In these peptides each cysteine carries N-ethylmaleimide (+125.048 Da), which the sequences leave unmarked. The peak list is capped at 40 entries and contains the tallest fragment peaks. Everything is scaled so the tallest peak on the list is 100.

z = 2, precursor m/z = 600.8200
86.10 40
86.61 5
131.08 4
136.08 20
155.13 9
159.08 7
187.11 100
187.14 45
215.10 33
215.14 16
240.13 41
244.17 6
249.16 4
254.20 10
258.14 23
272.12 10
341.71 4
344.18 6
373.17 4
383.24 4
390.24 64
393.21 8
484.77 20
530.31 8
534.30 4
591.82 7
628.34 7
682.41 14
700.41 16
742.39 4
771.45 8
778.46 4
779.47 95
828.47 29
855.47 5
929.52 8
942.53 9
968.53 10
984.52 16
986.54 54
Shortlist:
1) DVGTGAGLFEVK[Label:13C(6)15N(2)] (0.99)
Elemental formula: C47[13C]6H85N11[15N]2O18 | Matched intensity: 58% | Bond coverage: 9 of 11 | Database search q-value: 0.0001 | Source protein: T-complex protein 1 subunit gamma (CCT3, P48605) | Position in protein: 344-355 | Species: Drosophila melanogaster | Observed mass: 1199.625 Da
Assigned peaks:
m/z 86.10: imm. L/I
m/z 131.08: internal GT-CO
m/z 155.13: y1
m/z 159.08: internal GT
m/z 187.11: a2
m/z 215.10: b2
m/z 240.13: internal VGT-H2O
m/z 254.20: y2
m/z 258.14: internal VGT
m/z 272.12: b3
m/z 373.17: b4
m/z 383.24: y3
m/z 484.77: y10-H2O²⁺
m/z 530.31: y4
m/z 534.30: y11-H2O²⁺
m/z 591.82: p-H2O²⁺
m/z 700.41: y6
m/z 771.45: y7
m/z 828.47: y8
m/z 929.52: y9
m/z 968.53: y10-H2O
m/z 986.54: y10

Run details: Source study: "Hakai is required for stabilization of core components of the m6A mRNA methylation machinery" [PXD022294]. The sample analysed here came from Drosophila melanogaster. The study asks how the E3 ubiquitin ligase Hakai contributes to the m6A mRNA methyltransferase complex in Drosophila S2R+ cells. Proteome analyses compared Hakai-depleted cells with lacZ dsRNA control cells using SILAC forward and reverse label swaps, and label-free proteomes were acquired for control knockdowns. Experimental condition: strain: S2R+; material: cells; silac mix: Hakai knockdown (heavy) vs lacZ control knockdown (light), forward. The proteins had been digested by trypsin. The spectra come from Q Exactive Plus, and fragmentation was by HCD.